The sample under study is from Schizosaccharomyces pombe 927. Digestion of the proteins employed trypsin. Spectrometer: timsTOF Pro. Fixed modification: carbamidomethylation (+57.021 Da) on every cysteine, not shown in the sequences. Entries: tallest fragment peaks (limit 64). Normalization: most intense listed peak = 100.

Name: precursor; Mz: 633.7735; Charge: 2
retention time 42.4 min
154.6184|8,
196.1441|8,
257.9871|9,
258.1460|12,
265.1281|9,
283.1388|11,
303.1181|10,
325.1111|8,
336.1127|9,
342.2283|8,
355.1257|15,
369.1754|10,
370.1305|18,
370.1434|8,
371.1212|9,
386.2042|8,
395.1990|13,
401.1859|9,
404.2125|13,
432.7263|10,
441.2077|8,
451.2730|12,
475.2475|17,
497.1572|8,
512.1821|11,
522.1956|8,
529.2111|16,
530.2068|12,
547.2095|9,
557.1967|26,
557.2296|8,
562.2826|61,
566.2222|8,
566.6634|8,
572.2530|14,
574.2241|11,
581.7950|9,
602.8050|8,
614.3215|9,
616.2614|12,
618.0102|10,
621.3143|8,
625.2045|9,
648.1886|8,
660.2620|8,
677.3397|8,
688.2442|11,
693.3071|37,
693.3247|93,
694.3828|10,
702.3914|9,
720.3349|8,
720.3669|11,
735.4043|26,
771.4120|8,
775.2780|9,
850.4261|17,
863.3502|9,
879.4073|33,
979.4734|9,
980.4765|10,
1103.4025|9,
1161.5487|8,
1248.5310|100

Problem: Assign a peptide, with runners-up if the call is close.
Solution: QGSDWMSAQEK, very strong

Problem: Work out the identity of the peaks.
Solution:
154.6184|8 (none),
196.1441|8 (none),
257.9871|9 (none),
258.1460|12 (y(2)-H2O),
265.1281|9 (none),
283.1388|11 (none),
303.1181|10 (none),
325.1111|8 (none),
336.1127|9 (none),
342.2283|8 (none),
355.1257|15 (none),
369.1754|10 (none),
370.1305|18 (b(4)-H2O),
370.1434|8 (none),
371.1212|9 (b(4)-NH3),
386.2042|8 (y(3)-H2O),
395.1990|13 (none),
401.1859|9 (none),
404.2125|13 (y(3)),
432.7263|10 (none),
441.2077|8 (none),
451.2730|12 (none),
475.2475|17 (y(4)),
497.1572|8 (none),
512.1821|11 (none),
522.1956|8 (none),
529.2111|16 (none),
530.2068|12 (none),
547.2095|9 (none),
557.1967|26 (b(5)-NH3),
557.2296|8 (none),
562.2826|61 (y(5)),
566.2222|8 (none),
566.6634|8 (none),
572.2530|14 (none),
574.2241|11 (b(5)),
581.7950|9 (none),
602.8050|8 (none),
614.3215|9 (none),
616.2614|12 (none),
618.0102|10 (none),
621.3143|8 (none),
625.2045|9 (none),
648.1886|8 (none),
660.2620|8 (none),
677.3397|8 (none),
688.2442|11 (b(6)-NH3),
693.3071|37 (none),
693.3247|93 (y(6)),
694.3828|10 (none),
702.3914|9 (none),
720.3349|8 (none),
720.3669|11 (none),
735.4043|26 (none),
771.4120|8 (none),
775.2780|9 (b(7)-NH3),
850.4261|17 (none),
863.3502|9 (none),
879.4073|33 (y(7)),
979.4734|9 (none),
980.4765|10 (none),
1103.4025|9 (b(10)-NH3),
1161.5487|8 (none),
1248.5310|100 (none)

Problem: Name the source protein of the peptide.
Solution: Alpha-1,2-galactosyltransferase (gma12, Q09174), residues 354 to 364.

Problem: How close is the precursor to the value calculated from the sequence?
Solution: Error in ppm: -1.7 (calculated m/z 633.7746).